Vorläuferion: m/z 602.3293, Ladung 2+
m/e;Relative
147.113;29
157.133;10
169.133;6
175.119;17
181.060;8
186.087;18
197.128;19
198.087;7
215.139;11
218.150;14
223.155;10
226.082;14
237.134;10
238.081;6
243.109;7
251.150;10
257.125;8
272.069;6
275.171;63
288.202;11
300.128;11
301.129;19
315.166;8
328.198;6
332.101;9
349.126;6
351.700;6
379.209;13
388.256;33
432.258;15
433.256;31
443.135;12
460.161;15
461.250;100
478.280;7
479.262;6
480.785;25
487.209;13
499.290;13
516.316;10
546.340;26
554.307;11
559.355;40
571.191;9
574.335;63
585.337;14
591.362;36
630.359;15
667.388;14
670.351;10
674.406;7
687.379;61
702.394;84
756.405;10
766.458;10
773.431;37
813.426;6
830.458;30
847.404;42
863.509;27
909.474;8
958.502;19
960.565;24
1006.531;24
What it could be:
#1 QDPPVIHELR [probable]
Chemical formula: C53H86N16O16 | Theoretical neutral mass: 1202.6408 Da | Mass error: +2.7 ppm | Matched intensity: 13% | Bonds covered: 7 of 9 | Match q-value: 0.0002 | Measured neutral mass: 1202.644 Da | Residues the ladder does not order: Q1-D2, H7-E8
Peak assignments: 175.119 -> y1; 226.082 -> b2-H2O; 288.202 -> y2; 432.258 -> y7(2+); 480.785 -> y8(2+); 554.307 -> y4; 667.388 -> y5; 766.458 -> y6; 863.509 -> y7; 960.565 -> y8

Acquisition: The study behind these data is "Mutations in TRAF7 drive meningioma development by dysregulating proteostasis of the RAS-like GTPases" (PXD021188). The sample derives from Homo sapiens. Experimental condition: material: primary meningeal cells; extract: tryptic digest, total proteome. Enzyme: trypsin. Note that the instrument was Q Exactive HF.